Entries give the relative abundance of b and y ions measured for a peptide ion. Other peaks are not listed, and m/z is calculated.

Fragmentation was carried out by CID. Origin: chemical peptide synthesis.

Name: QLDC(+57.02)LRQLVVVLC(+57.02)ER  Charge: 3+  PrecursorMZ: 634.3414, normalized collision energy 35
304.1616,2% [y2]
338.6760,10% [y5++]
388.2102,7% [y6++]
457.7293,2% [b7++]
464.1922,54% [y3]
514.2713,29% [b8++]
563.8055,59% [b9++]
577.2762,61% [y4]
613.3397,63% [b10++]
662.8739,37% [b11++]
676.3447,66% [y5]
719.4160,15% [b12++]
772.9236,12% [y12++]
775.4131,100% [y6]
786.3927,2% [b6]
830.4371,41% [y13++]
863.9526,5% [b14++]
874.4815,24% [y7]
886.9791,2% [y14++]
1027.5353,2% [b8]
1126.6038,5% [b9]

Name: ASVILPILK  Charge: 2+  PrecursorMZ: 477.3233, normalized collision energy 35
147.1128,2% [y1]
159.0764,5% [b2]
258.1448,14% [b3]
260.1969,1% [y2]
371.2289,26% [b4]
398.2888,98% [y7++]
441.8048,6% [y8++]
470.3337,37% [y4]
484.3130,4% [b5]
583.4178,69% [y5]
694.4498,2% [b7]
696.5018,100% [y6]
795.5703,25% [y7]
807.5339,4% [b8]

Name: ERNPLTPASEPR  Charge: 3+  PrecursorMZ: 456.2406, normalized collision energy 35
175.1190,4% [y1]
249.1270,3% [b4++]
272.1717,7% [y2]
305.6690,8% [b5++]
328.6718,100% [y6++]
356.1928,47% [b6++]
379.1956,23% [y7++]
401.2143,4% [y3]
404.7192,3% [b7++]
435.7376,22% [y8++]
440.2378,19% [b8++]
483.7538,3% [b9++]
484.2640,2% [y9++]
488.2463,3% [y4]
497.2467,1% [b4]
541.2855,1% [y10++]
548.2751,5% [b10++]
559.2834,2% [y5]
596.8015,4% [b11++]
610.3307,7% [b5]
619.3360,3% [y11++]
656.3362,26% [y6]
711.3784,34% [b6]
757.3839,7% [y7]

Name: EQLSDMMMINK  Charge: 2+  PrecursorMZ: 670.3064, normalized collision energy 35
258.1085,13% [b2]
261.1557,74% [y2]
318.6640,2% [y5++]
371.1925,18% [b3]
374.2398,61% [y3]
384.1843,3% [y6++]
458.2245,28% [b4]
485.2137,7% [y8++]
505.2803,100% [y4]
541.7558,38% [y9++]
573.2515,17% [b5]
605.7851,36% [y10++]
636.3207,75% [y5]
704.2920,11% [b6]
767.3613,53% [y6]
835.3325,16% [b7]
882.3882,54% [y7]
966.3729,10% [b8]
969.4202,94% [y8]
1079.4570,15% [b9]
1082.5043,47% [y9]
1193.4999,12% [b10]
1210.5629,2% [y10]